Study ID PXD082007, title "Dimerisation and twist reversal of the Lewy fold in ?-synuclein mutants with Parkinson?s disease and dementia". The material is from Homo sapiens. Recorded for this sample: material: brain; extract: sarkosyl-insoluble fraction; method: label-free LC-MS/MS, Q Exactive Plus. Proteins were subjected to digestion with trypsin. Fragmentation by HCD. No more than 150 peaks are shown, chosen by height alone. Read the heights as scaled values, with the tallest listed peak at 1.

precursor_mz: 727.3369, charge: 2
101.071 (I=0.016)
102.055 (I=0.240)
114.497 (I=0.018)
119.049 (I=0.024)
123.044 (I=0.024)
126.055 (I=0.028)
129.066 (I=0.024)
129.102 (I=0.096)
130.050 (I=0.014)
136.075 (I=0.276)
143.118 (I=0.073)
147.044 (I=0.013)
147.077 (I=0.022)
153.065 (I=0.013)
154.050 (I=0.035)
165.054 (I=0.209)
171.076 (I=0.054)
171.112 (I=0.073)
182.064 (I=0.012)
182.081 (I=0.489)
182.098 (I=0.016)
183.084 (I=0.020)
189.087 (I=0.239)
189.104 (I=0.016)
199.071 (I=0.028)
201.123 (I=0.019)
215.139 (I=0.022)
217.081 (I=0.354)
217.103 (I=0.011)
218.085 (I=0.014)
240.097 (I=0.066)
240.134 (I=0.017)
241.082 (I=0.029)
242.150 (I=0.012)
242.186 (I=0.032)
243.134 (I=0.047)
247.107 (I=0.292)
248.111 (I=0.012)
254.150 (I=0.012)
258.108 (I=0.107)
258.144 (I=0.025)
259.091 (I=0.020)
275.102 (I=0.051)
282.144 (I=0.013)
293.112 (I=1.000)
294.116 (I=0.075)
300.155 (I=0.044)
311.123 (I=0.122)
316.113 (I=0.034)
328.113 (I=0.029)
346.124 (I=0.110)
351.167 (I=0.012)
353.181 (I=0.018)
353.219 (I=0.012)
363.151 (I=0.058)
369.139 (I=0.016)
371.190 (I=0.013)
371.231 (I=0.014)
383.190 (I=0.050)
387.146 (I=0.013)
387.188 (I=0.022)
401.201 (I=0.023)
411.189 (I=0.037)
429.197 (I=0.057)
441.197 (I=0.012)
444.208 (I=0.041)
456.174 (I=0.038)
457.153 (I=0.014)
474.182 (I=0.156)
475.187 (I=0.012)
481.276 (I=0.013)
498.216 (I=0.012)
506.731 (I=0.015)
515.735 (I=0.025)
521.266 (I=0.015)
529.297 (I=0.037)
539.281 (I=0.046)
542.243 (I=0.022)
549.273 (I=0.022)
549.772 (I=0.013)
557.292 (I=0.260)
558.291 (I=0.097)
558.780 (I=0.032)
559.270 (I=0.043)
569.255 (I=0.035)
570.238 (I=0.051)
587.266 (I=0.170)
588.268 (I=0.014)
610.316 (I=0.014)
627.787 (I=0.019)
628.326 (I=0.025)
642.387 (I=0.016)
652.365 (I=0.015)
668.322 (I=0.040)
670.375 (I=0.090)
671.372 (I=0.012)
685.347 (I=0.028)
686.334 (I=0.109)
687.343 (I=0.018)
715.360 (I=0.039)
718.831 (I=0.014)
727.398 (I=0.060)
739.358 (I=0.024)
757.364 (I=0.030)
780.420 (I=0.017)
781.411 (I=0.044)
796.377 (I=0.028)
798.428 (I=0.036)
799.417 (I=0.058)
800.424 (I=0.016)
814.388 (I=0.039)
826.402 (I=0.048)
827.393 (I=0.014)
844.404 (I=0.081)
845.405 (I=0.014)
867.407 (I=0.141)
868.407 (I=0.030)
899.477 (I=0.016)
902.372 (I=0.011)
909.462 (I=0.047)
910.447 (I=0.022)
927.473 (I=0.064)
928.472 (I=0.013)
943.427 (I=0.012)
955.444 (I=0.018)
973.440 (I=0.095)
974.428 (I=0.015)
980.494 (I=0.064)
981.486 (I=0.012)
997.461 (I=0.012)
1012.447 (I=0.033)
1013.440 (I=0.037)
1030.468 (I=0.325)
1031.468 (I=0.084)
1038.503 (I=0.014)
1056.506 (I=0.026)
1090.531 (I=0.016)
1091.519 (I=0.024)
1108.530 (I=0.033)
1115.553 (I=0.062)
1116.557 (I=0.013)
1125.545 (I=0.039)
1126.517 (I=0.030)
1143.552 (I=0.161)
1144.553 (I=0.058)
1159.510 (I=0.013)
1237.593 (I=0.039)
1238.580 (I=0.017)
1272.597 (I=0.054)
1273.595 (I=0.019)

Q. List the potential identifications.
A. SEEQLKEEGIEY, high

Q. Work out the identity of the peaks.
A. 182.08 [y1 +Y]; 311.12 [y2 +E]; 867.41 [y7]; 980.49 [y8 +L]; 1237.59 [y10 +EQ]; 217.08 [b2 +SE]; 346.12 [b3 +E]; 474.18 [b4 +Q]; 587.27 [b5 +L]; 715.36 [b6 +K]; 844.40 [b7 +E]; 973.44 [b8 +E]; 1030.47 [b9 +G]; 515.74 [b9²⁺]; 1143.55 [b10 +I]; 1272.60 [b11 +E]; 293.11 [y2-H2O]; 1090.53 [y9-H2O]; 1091.52 [y9-NH3]; 199.07 [b2-H2O]; 328.11 [b3-H2O]; 456.17 [b4-H2O]; 457.15 [b4-NH3]; 569.26 [b5-H2O]; 570.24 [b5-NH3]; 955.44 [b8-H2O]; 1013.44 [b9-NH3]; 506.73 [b9-H2O²⁺]; 1125.55 [b10-H2O]; 1126.52 [b10-NH3]; 189.09 [a2]; 559.27 [a5]; 1115.55 [a10]; 718.83 [parent-NH3²⁺]; 143.12 [internal-GI-CO]; 171.11 [internal-GI]; 215.14 [internal-IE-CO]; 240.10 [internal-EQ-H2O]; 240.13 [internal-KE-H2O]; 241.08 [internal-EE-H2O]; 242.15 [internal-QL]; 242.19 [internal-LK]; 243.13 [internal-IE]; 258.11 [internal-EQ]; 258.14 [internal-KE]; 259.09 [internal-EE]; 282.14 [internal-EGI-H2O]; 300.16 [internal-EGI]; 316.11 [internal-EEG]; 353.18 [internal-EQL-H2O]; 353.22 [internal-LKE-H2O]; 371.19 [internal-EQL]; 371.23 [internal-LKE]; 387.19 [internal-KEE]; 429.20 [internal-EEGI]; 444.21 [internal-KEEG]; 101.07 [immonium Q]; 102.06 [immonium E]; 136.08 [immonium Y]; 183.08 [y1 isotope]; 218.09 [b2 isotope]; 294.12 [y2-H2O isotope]; 475.19 [b4 isotope]; 588.27 [b5 isotope]; 845.41 [b7 isotope]; 868.41 [y7 isotope]; 1031.47 [b9 isotope]; 1116.56 [a10 isotope]; 1144.55 [b10 isotope]; 1273.60 [b11 isotope]

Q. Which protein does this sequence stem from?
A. Dihydrolipoyl dehydrogenase, mitochondrial (DLD, P09622), residues 405 to 416.

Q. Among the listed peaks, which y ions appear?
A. y1, y2, y7, y8 and y10.

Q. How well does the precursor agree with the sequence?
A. Against the calculated m/z of 727.3383, the error is -1.9 ppm.